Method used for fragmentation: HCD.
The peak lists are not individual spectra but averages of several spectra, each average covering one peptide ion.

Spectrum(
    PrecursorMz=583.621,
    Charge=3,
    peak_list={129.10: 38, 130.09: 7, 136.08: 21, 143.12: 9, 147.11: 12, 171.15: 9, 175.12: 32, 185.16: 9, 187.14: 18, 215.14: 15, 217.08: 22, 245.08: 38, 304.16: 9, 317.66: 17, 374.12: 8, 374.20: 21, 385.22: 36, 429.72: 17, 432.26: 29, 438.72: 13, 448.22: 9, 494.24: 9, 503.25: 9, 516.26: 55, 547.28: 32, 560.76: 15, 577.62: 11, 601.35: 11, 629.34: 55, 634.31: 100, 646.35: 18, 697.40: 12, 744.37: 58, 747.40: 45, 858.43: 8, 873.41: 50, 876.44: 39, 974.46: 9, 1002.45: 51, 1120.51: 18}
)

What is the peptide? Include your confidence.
{"RLDMLN[Deamidated]EELSDKER": "99%"}

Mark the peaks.
| m/z | ion |
|---|---|
| 175.12 | y1 +R |
| 304.16 | y2 +E |
| 432.26 | y3 +K |
| 547.28 | y4 +D |
| 634.31 | y5 +S |
| 317.66 | y5(2+) |
| 747.40 | y6 +L |
| 374.20 | y6(2+) |
| 876.44 | y7 +E |
| 438.72 | y7(2+) |
| 503.25 | y8(2+) +E |
| 1120.51 | y9 +N[Deamidated] |
| 560.76 | y9(2+) |
| 385.22 | b3 +RLD |
| 516.26 | b4 +M |
| 629.34 | b5 +L |
| 744.37 | b6 +N[Deamidated] |
| 873.41 | b7 +E |
| 1002.45 | b8 +E |
| 858.43 | y7-18 |
| 429.72 | y7-18(2+) |
| 494.24 | y8-18(2+) |
| 601.35 | a5 |
| 974.46 | a8 |
| 577.62 | precursor-18(3+) |
| 217.08 | N[Deamidated]E-28 internal |
| 245.08 | N[Deamidated]E internal |
| 374.12 | N[Deamidated]EE internal |

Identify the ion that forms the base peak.
The identity of the m/z 634.31 peak is y5: the last 5 residues (SDKER), charge 1+.

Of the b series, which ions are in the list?
b3, b4, b5, b6, b7 and b8.

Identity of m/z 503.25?
m/z 503.25, ion y8(2+), the last 8 residues (EELSDKER), charge 2+.